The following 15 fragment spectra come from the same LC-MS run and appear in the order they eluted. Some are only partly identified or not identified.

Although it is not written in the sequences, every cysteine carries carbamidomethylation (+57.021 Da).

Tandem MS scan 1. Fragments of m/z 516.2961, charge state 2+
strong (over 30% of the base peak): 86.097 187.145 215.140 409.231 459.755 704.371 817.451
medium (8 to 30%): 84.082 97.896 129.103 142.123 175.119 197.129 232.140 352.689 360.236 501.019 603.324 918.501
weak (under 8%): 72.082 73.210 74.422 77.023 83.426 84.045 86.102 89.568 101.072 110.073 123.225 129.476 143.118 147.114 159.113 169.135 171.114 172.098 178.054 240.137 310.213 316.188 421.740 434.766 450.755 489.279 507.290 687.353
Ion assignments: y1 (175.119) | y2 (232.140) | y3 (360.236) | y4 (489.279) | y5 (603.324) | y6 (704.371) | y6^2 (352.689) | y7 (817.451) | y7^2 (409.231) | y8 (918.501) | y8^2 (459.755) | b2 (215.140) | b2-H2O (197.129) | b3-H2O (310.213) | a2 (187.145) | p-H2O^2 (507.290) | internal-TIT (316.188) | Imm-E-H2O (84.045) | Imm-K-NH3 (84.082) | Imm-L/I (86.097)
Match: ITITNEKGR
ID confidence: almost certain
Competing matches: -
Mods: none
Mass error: +0.5 ppm
Share of listed intensity explained: 75%
Bond coverage: 8 of 8
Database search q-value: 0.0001

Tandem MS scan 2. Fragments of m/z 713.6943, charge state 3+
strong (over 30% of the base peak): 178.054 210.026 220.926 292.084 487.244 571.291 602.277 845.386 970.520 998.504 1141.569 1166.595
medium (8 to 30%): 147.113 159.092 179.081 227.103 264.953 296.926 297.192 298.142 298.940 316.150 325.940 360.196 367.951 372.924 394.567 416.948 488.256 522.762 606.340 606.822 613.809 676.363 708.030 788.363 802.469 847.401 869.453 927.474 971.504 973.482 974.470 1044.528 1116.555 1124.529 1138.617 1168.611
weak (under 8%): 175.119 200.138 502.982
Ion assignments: y1 (175.119) | y4 (360.196) | y5 (488.256) | y8 (788.363) | y9 (845.386) | y10 (973.482) | y10^2 (487.244) | y11 (1044.528) | y11^2 (522.762) | y12 (1141.569) | y12^2 (571.291) | b3 (316.150) | b8 (927.474) | b9 (998.504) | b11 (1166.595) | b13^2 (676.363) | b2-H2O (227.103) | b3-H2O (298.142) | b20-NH3^2 (974.470) | internal-AK (200.138) | internal-PAK (297.192) | Imm-W (159.092)
Match: [Acetyl]-TTAARPTWAPAKGGNEQGGAR
ID confidence: almost certain
Competing matches: -
Mods: acetylation on the N-terminus
Mass error: -0.3 ppm
Share of listed intensity explained: 51%
Bond coverage: 10 of 20
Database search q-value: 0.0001

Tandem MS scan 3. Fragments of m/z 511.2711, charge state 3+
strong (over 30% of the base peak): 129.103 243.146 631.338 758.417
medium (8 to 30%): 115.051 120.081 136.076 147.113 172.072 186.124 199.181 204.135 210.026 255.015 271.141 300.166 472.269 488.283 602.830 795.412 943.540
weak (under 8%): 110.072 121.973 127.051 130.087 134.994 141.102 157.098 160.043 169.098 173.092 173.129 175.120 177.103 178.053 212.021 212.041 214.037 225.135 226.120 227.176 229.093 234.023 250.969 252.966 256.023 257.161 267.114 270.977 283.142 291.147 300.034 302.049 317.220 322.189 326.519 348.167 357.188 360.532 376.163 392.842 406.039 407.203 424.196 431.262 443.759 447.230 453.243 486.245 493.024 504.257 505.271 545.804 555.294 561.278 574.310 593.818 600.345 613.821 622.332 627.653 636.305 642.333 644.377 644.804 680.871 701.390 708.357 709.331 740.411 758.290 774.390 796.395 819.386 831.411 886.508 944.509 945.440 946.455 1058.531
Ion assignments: y1 (147.113) | y2 (204.135) | y3 (317.220) | y5 (431.262) | y6 (488.283) | y8 (644.377) | y9 (701.390) | y10 (758.417) | y11 (886.508) | y11^2 (443.759) | y12 (943.540) | y12^2 (472.269) | y13^2 (545.804) | y14^2 (574.310) | y15^2 (602.830) | y16^2 (631.338) | y17^2 (680.871) | b2 (115.051) | b3 (172.072) | b4 (271.141) | b10 (774.390) | b11 (831.411) | y1-H2O (129.103) | y1-NH3 (130.087) | y2-H2O (186.124) | b7-H2O (424.196) | b11-H2O^2 (407.203) | a4 (243.146) | p-H2O^3 (505.271) | internal-GV (157.098) | internal-GKGG (300.166) | Imm-F (120.081)
Match: GGGVGGGFGKGGGVGGGIGK
ID confidence: almost certain
Competing matches: -
Mods: none
Mass error: +0.8 ppm
Share of listed intensity explained: 62%
Bond coverage: 16 of 19
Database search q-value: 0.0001

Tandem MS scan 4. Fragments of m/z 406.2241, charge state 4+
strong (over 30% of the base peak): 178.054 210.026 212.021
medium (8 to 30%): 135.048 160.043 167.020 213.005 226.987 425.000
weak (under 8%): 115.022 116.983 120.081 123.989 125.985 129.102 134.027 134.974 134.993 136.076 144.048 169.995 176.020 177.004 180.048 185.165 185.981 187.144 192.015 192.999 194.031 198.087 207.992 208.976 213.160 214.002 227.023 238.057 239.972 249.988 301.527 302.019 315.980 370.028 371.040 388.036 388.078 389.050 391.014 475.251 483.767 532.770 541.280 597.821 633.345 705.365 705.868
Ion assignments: y8^2 (483.767) | y9^2 (541.280) | y11^2 (633.345) | y13^2 (705.365) | b2 (213.160) | b12^2 (597.821) | y8-NH3^2 (475.251) | y9-NH3^2 (532.770) | a2 (185.165) | y13^2 iso1 (705.868)
Match: VLGSALDSINHSRPR
ID confidence: highly likely
Competing matches: -
Mods: none
Mass error: -1.4 ppm
Share of listed intensity explained: 5%
Bond coverage: 5 of 14
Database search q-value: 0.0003

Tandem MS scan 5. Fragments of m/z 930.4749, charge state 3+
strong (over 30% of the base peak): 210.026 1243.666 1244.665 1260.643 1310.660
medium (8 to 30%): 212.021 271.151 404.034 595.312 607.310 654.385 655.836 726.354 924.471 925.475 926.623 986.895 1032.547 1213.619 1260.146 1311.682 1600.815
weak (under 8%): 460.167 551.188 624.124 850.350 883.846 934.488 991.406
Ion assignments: y12^2 (595.312) | y19^2 (934.488) | y21^2 (1032.547) | y26^2 (1260.146) | b2 (271.151) | b7 (726.354) | b16 (1600.815) | y19-H2O^2 (925.475) | p-H2O^3 (924.471) | y26^2 iso1 (1260.643)
Match: NRPAASEPVAPLPANDRVGYGGPPSGSR
ID confidence: about even
Competing matches: -

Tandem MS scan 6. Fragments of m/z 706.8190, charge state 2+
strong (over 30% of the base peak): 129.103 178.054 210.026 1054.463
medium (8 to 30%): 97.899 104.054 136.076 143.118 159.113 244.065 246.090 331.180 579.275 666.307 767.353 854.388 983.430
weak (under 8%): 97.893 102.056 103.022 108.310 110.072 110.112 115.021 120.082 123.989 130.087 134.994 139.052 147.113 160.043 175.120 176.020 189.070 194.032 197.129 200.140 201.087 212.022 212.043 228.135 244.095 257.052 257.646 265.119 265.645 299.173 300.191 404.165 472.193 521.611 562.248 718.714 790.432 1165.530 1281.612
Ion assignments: y1 (175.120) | y4 (579.275) | y5 (666.307) | y6 (767.353) | y7 (854.388) | y8 (983.430) | y9 (1054.463) | b2 (189.070) | b3 (246.090) | y4-NH3 (562.248) | internal-GGI (228.135) | internal-GGIA (299.173) | Imm-E (102.056) | Imm-M (104.054) | Imm-F (120.082)
Match: MGGIAESTSPFCR
ID confidence: almost certain
Competing matches: -
Mods: only the fixed ones
Mass error: +0.7 ppm
Share of listed intensity explained: 31%
Bond coverage: 9 of 12
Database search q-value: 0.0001

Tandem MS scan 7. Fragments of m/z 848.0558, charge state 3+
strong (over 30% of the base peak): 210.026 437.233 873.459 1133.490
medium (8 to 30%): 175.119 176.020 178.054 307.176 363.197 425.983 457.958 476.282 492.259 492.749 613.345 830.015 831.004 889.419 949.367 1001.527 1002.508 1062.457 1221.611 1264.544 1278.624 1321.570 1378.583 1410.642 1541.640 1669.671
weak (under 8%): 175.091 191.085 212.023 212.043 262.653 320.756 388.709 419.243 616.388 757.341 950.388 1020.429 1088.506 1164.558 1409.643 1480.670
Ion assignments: y1 (175.119) | y3 (363.197) | y4 (476.282) | y5 (613.345) | y5^2 (307.176) | y6^2 (388.709) | y7 (873.459) | y7^2 (437.233) | y8 (1001.527) | y9 (1164.558) | y10 (1221.611) | y11 (1278.624) | y12 (1409.643) | b9 (949.367) | b10 (1062.457) | b11 (1133.490) | b12 (1264.544) | b13 (1321.570) | b14 (1378.583) | b15 (1541.640) | b16 (1669.671) | y8-H2O^2 (492.259) | y8-NH3^2 (492.749) | a2 (191.085) | y12 iso1 (1410.642)
Match: SMDGARDSEIAMGGYQPYHLSTR
ID confidence: almost certain
Competing matches: -
Mods: none
Mass error: +3.1 ppm
Share of listed intensity explained: 63%
Bond coverage: 13 of 22
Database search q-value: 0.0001

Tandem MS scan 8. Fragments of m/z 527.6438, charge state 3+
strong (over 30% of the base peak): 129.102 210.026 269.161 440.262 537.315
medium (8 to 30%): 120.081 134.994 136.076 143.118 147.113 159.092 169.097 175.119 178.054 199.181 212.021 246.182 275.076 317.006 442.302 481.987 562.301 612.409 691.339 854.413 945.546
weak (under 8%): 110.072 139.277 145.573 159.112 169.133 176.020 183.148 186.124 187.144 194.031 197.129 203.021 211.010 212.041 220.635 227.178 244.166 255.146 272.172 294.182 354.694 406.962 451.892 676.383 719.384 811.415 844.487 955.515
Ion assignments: y1 (175.119) | y2 (272.172) | y4 (440.262) | y4^2 (220.635) | y5 (537.315) | y5^2 (269.161) | b2 (227.178) | b9 (945.546) | y2-NH3 (255.146) | y7-NH3 (676.383) | a2 (199.181) | internal-PA (169.097) | internal-VP-CO (169.133) | internal-GK (186.124) | internal-VP (197.129) | internal-VPP (294.182) | Imm-F (120.081)
Match: LLGKFDLTGVPPAPR
ID confidence: highly likely
Competing matches: -
Mods: none
Mass error: +0.6 ppm
Share of listed intensity explained: 45%
Bond coverage: 6 of 14
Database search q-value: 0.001

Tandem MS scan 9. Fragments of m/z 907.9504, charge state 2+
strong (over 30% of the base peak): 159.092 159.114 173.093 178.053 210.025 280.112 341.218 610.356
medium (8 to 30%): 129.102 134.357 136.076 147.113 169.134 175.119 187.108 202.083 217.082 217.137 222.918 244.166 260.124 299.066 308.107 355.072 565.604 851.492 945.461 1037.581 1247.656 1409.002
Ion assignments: y1 (147.113) | y2 (244.166) | y3 (341.218) | y6 (610.356) | y8 (851.492) | y9 (1037.581) | b2 (308.107) | y1-H2O (129.102) | a2 (280.112) | Imm-W (159.092)
Match: CFAGDQVWLQPATPPK
ID confidence: highly likely
Competing matches: -
Mods: only the fixed ones
Mass error: +2.3 ppm
Share of listed intensity explained: 40%
Bond coverage: 7 of 15
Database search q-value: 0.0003

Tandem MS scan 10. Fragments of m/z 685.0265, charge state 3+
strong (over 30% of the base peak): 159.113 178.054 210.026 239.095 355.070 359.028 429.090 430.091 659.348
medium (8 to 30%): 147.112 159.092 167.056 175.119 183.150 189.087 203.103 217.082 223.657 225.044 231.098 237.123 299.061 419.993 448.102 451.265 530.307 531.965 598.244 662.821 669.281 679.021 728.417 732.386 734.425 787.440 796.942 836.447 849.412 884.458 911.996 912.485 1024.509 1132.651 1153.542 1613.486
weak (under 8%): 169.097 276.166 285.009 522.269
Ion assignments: y1 (175.119) | y4 (530.307) | y5 (659.348) | y6 (787.440) | y12^2 (728.417) | y13^2 (796.942) | y15^2 (911.996) | b2 (231.098) | b5 (598.244) | b6 (669.281) | b9 (1024.509) | b10 (1153.542) | a2 (203.103) | p-H2O^3 (679.021)
Match: TETEHALLEEIKEINQR
ID confidence: almost certain
Competing matches: -
Mods: none
Mass error: +4.3 ppm
Share of listed intensity explained: 21%
Bond coverage: 10 of 16
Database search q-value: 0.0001

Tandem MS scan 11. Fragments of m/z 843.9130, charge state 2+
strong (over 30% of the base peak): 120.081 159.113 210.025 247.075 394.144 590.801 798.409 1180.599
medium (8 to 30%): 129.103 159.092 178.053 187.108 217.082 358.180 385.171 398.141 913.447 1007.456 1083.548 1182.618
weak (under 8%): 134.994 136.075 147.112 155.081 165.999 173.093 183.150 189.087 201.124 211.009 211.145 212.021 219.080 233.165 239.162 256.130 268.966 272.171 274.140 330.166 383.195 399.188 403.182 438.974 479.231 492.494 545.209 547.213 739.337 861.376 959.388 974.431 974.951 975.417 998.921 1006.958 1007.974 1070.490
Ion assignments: y2 (272.171) | y8 (798.409) | y9 (913.447) | y11 (1083.548) | y12 (1180.599) | y12^2 (590.801) | b2 (247.075) | b3 (394.144) | a2 (219.080) | internal-PG (155.081) | internal-IP-CO (183.150) | internal-SE-CO (189.087) | internal-IP (211.145) | internal-SE (217.082) | internal-PGID (383.195) | Imm-F (120.081)
Match: MDFIPGIDGPSEGVPR
ID confidence: highly likely
Competing matches: -
Mods: none
Mass error: +1.9 ppm
Share of listed intensity explained: 48%
Bond coverage: 7 of 15
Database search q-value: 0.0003

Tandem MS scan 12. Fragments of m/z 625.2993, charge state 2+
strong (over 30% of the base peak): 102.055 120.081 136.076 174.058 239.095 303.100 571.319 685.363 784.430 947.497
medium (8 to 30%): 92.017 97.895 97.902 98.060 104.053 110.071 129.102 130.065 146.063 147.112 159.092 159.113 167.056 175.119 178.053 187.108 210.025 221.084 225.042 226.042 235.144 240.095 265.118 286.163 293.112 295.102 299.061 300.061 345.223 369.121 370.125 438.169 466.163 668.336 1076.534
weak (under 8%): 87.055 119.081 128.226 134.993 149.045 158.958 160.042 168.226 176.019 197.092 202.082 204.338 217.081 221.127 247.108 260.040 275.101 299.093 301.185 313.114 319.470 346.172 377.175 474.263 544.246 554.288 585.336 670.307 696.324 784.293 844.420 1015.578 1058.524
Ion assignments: y1 (175.119) | y3 (345.223) | y4 (474.263) | y5 (571.319) | y5^2 (286.163) | y6 (685.363) | y7 (784.430) | y8 (947.497) | y9 (1076.534) | b1 (174.058) | b2 (303.100) | b3 (466.163) | y5-NH3 (554.288) | y6-NH3 (668.336) | y9-H2O (1058.524) | a1 (146.063) | a3 (438.169) | internal-EY-CO (265.118) | internal-EY-H2O (275.101) | internal-EY (293.112) | Imm-N (87.055) | Imm-E (102.055) | Imm-M (104.053) | Imm-Y (136.076)
Match: [Acetyl]-MEYVNPEGLR
ID confidence: almost certain
Competing matches: -
Mods: acetylation on the N-terminus
Mass error: +2.5 ppm
Share of listed intensity explained: 54%
Bond coverage: 8 of 9
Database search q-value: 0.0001

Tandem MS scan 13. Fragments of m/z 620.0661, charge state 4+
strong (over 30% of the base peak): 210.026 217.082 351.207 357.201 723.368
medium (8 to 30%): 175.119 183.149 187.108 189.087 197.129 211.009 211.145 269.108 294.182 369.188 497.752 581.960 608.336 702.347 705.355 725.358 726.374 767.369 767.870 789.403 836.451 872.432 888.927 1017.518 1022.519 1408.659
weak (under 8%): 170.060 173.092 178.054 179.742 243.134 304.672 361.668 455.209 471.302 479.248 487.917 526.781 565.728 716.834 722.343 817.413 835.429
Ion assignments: y1 (175.119) | y9^3 (357.201) | b3 (351.207) | b7 (789.403) | b9 (1017.518) | b12 (1408.659) | b15^2 (888.927) | y9-NH3^2 (526.781) | y12-NH3^2 (722.343) | internal-DPR (369.188)
Match: RPPGYAFLDFEDPRDARDAIR
ID confidence: highly likely
Competing matches: -
Mods: none
Mass error: +4.2 ppm
Share of listed intensity explained: 34%
Bond coverage: 6 of 20
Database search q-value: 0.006

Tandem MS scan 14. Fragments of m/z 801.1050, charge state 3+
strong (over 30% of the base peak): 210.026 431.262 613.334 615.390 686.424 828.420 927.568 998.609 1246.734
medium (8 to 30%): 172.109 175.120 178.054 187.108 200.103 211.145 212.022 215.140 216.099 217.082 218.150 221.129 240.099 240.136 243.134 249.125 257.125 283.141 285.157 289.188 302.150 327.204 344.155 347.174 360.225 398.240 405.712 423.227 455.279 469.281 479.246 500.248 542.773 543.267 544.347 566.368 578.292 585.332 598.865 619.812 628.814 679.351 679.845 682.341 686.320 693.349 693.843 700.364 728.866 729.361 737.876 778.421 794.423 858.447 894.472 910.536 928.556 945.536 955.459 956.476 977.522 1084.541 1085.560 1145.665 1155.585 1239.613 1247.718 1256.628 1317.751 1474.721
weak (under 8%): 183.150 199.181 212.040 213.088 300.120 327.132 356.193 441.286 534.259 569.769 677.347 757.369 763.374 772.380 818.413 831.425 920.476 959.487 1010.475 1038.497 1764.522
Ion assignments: y2 (218.150) | y3 (289.188) | y4 (360.225) | y5 (431.262) | y6 (544.347) | y7 (615.390) | y8 (686.424) | y10 (927.568) | y11 (998.609) | y12 (1145.665) | y13 (1246.734) | y14 (1317.751) | b6 (500.248) | b7 (613.334) | b8 (700.364) | b9 (828.420) | b10 (956.476) | b11 (1084.541) | b11^2 (542.773) | b12 (1155.585) | b12^2 (578.292) | b13 (1256.628) | b13^2 (628.814) | b15 (1474.721) | b15^2 (737.876) | b17^2 (858.447) | y10-NH3 (910.536) | y16-H2O^2 (778.421) | b3-NH3 (240.136) | b8-H2O (682.341) | b9-H2O^2 (405.712) | b11-NH3^2 (534.259) | b12-NH3^2 (569.769) | b13-NH3 (1239.613) | b13-H2O^2 (619.812) | b14-H2O^2 (693.349) | b14-NH3^2 (693.843) | b15-H2O^2 (728.866) | b15-NH3^2 (729.361) | b19-H2O^2 (920.476) | b20-NH3^2 (977.522) | internal-QA-CO (172.109) | internal-QA (200.103) | internal-EI-CO (215.140) | internal-SQ (216.099) | internal-TF-CO (221.129) | internal-EI (243.134) | internal-TF (249.125) | internal-QQ (257.125) | internal-AAAA (285.157) | internal-AAIA (327.204) | internal-SQQ (344.155) | internal-FAQ (347.174)
Match: KAGGGEISQQQATFAQIAAIAAAAK
ID confidence: highly likely
Competing matches: -
Mods: none
Mass error: +7.1 ppm
Share of listed intensity explained: 65%
Bond coverage: 17 of 24
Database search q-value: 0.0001

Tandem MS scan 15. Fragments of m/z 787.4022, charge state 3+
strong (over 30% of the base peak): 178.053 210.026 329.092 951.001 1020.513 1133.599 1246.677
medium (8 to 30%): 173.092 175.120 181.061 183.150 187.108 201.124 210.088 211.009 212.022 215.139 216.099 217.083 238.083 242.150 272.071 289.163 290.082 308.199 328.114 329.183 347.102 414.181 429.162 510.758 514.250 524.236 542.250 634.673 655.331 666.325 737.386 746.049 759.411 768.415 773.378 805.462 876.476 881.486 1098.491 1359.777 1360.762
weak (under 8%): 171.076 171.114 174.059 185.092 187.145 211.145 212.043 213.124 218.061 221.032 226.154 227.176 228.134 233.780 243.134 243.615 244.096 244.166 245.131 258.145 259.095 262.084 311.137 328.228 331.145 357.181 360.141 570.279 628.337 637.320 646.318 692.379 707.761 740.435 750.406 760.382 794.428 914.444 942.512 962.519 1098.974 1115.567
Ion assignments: y1 (175.120) | y2 (289.163) | y5 (666.325) | y6 (794.428) | y8 (1020.513) | y8^2 (510.758) | y9 (1133.599) | y10 (1246.677) | y11 (1359.777) | y16^2 (951.001) | b2 (290.082) | b3 (347.102) | y9-H2O (1115.567) | b2-H2O (272.071) | b3-H2O (329.092) | a2 (262.084) | internal-PDD (328.114) | internal-CGL (331.145) | internal-PDDT (429.162) | internal-PDDTL (542.250) | internal-PDDTLL (655.331)
Match: ECGLPDDTLLIIPEKFTENR
ID confidence: almost certain
Competing matches: -
Mods: only the fixed ones
Mass error: +5.0 ppm
Share of listed intensity explained: 43%
Bond coverage: 11 of 19
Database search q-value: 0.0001

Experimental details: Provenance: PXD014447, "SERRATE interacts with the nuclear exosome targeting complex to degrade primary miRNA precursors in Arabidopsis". The sample was sourced from Arabidopsis thaliana. The sample was digested using trypsin. The measurements were made on Q Exactive.